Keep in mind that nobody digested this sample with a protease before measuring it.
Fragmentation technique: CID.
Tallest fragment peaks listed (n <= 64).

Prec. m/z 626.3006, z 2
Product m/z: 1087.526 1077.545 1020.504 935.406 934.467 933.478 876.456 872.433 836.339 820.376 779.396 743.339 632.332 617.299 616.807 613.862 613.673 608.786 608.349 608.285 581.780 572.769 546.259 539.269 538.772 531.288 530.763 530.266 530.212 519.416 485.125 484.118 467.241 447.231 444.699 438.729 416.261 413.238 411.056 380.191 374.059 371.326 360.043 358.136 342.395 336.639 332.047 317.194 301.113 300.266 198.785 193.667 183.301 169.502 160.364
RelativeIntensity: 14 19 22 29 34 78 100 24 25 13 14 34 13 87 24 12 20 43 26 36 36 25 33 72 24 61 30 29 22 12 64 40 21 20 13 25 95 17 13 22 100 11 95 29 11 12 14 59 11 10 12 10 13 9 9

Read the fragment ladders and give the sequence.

The 2+ precursor at m/z 626.3006 corresponds to a neutral mass of 1250.587 Da.

y ladder (C-terminus first), start = water + proton (19.018):
y ion 317.194: +298.176 = a gap, not read here
y ion 416.261: +99.067 = V
y ion 531.288: +115.027 = D
y ion 632.332: +101.044 = T
y ion 779.396: +147.064 = F
y ion 876.456: +97.060 = P
y ion 933.478: +57.022 = G
y ion 1020.504: +87.026 = S
y ion 1077.545: +57.041 = G
How far from the last y ion to MH+? 174.05 = maybe A + C, or S + S; order not shown

b series (read from the N-terminus; start 1.007, a proton):
b ion 836.339: +835.332 = a gap, not read here
b ion 935.406: +99.067 = V
Remainder from the last b ion to MH+ minus water: 298.18 = a gap, not read here

Together the steps give (174.05 Da)GSGPFTDV(298.176 Da), with each open stretch written as its mass.

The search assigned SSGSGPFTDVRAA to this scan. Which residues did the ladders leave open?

174.05 = SS (calculated 174.064)
298.176 = RAA (calculated 298.175)
Its calculated mass is 1250.589 Da, and the precursor gives 1250.587.

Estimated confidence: 99%
Labelled peaks: 301.11 is b4-H2O, 317.19 is y3, 358.14 is b5-H2O, 416.26 is y4, 438.73 is y8^2+, 467.24 is y9^2+, 530.27 is y11-H2O^2+, 530.76 is y11-NH3^2+, 531.29 is y5, 539.27 is y11^2+, 546.26 is b11^2+, 572.77 is b12-H2O^2+, 581.78 is b12^2+, 617.30 is prec-H2O^2+, 632.33 is y6, 779.40 is y7, 836.34 is b9, 876.46 is y8, 933.48 is y9, 935.41 is b10, 1020.50 is y10, 1077.55 is y11